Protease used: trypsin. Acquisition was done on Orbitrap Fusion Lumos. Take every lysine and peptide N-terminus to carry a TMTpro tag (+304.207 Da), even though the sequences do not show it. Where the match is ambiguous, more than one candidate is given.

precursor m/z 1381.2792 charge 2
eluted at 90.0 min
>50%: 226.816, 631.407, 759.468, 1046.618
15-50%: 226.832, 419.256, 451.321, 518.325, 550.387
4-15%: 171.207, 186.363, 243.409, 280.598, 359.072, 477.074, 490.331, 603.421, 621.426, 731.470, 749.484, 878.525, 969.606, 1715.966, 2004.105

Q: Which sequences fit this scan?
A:
#1 NVLQPIGWDAFGLPAEGAAVK (confidence 99%)

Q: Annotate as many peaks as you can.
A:
419.256  b1
451.321  y1
490.331  a2
518.325  b2
550.387  y2
603.421  a3
621.426  y3
631.407  b3
731.470  a4
749.484  y5
759.468  b4
878.525  y6
969.606  b6
1046.618  y8

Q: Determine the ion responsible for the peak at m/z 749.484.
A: That's y5 at m/z 749.484, in other words the last 5 residues (GAAVK), charge 1+.

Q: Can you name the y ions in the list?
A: y1, y2, y3, y5, y6 and y8.

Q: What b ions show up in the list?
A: b1, b2, b3, b4 and b6.

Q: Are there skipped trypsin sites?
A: No, none.